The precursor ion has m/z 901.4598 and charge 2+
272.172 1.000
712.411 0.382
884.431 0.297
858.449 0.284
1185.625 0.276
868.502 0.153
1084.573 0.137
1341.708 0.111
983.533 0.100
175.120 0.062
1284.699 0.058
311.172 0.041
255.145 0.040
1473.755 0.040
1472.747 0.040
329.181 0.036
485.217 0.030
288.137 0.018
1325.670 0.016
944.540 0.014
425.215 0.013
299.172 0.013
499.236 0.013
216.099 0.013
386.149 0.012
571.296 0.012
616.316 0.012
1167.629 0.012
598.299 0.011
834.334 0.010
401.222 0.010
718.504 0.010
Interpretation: LSQMGVTTDGVPAQQLR at M+1 - highly likely
PTMs: none | Molecular formula: C75H129N23O26S | Calculated mass: 1799.9200 Da | Intensity explained: 47% | Source protein: Ras/Rap GTPase-activating protein SynGAP (SYNGAP1, Q96PV0) | Residues: 906-922 | Observed mass: 1800.905 Da (M+1 peak)
Fragment ions:
175.120 → y1
216.099 → internal SQ
288.137 → internal MGV
311.172 → b3-H2O
329.181 → b3
425.215 → internal PAQQ
499.236 → b5-H2O
598.299 → b6-H2O
616.316 → b6
712.411 → y6
868.502 → y8
983.533 → y9
1084.573 → y10
1167.629 → y11-H2O
1185.625 → y11
1284.699 → y12
1341.708 → y13
1472.747 → y14
1473.755 → y14 isotope

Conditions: The biological source of the sample is Homo sapiens. The sample: strain: U2OS; treatment: hydroxyurea; time: 2 h; extract: His10-SUMO-2 conjugate purification (denaturing). The peptides come from proteins digested with trypsin. The spectra were recorded with HCD fragmentation.